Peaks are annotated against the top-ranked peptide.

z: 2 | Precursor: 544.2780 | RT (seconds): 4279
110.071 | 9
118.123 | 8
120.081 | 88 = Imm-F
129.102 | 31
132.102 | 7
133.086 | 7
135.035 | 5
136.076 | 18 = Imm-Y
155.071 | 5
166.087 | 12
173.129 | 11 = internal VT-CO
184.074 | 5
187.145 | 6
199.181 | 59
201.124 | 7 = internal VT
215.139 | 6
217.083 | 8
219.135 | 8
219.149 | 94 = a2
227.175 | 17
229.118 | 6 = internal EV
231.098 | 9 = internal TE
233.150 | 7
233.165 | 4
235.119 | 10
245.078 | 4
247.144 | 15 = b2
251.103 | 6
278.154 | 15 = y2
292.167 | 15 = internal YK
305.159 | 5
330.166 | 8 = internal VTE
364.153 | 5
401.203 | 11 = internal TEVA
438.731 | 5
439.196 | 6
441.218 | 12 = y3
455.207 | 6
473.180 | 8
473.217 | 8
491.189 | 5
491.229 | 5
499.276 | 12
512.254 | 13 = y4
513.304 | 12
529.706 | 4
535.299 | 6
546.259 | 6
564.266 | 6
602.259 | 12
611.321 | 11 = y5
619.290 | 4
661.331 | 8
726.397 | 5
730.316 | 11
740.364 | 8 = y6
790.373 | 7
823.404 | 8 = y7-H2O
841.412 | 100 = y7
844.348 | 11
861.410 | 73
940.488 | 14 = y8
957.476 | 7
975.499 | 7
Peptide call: FVTEVAYKM
Confidence in the match: confident
Alternatives: nothing close
Mods: none
Chemical formula: C51H78N10O14S
Calculated mass: 1086.5420 Da
Mass error: -0.5 ppm
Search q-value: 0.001
Order taken from the database: K8-M9

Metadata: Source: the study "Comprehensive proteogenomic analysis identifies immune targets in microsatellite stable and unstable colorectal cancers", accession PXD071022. Sample: Homo sapiens. Prep note: protease digestion skipped. Measurements were performed with Orbitrap Ascend as the instrument.